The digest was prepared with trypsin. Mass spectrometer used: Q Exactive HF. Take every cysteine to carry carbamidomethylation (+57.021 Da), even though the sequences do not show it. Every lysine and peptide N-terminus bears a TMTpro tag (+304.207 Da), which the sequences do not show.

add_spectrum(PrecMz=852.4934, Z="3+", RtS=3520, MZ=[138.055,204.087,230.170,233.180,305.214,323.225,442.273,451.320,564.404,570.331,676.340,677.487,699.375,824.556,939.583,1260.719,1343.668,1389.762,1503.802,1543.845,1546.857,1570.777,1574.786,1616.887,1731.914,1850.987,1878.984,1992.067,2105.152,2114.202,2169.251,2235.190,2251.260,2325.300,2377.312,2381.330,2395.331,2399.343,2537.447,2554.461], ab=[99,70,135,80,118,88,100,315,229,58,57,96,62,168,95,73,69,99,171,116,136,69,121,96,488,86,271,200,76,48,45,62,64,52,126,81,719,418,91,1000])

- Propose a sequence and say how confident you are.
  HQEKEENLDFIIK
Match confidence: confident, 99%

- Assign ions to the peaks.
  b9 1731.914 | y1 451.320 | b10 1878.984 | y2 564.404 | b11 1992.067 | b7 1503.802 | y4 824.556 | whole tag 305.214 | b1 442.273 | b6 1389.762 | b8 1616.887 | y3 677.487 | y5 939.583 | a10 1850.987 | b12 2105.152 | b5 1260.719 | b3 699.375 | b2 570.331 | y12 2114.202

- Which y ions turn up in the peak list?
  y1, y2, y3, y4, y5 and y12.

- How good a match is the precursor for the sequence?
  Calc. m/z 852.4932, error +0.3 ppm.

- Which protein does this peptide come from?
  Zinc-regulated GTPase metalloprotein activator 1 (Zng1, Q99MB4), residues 28 to 40 (shared; other genes: 1).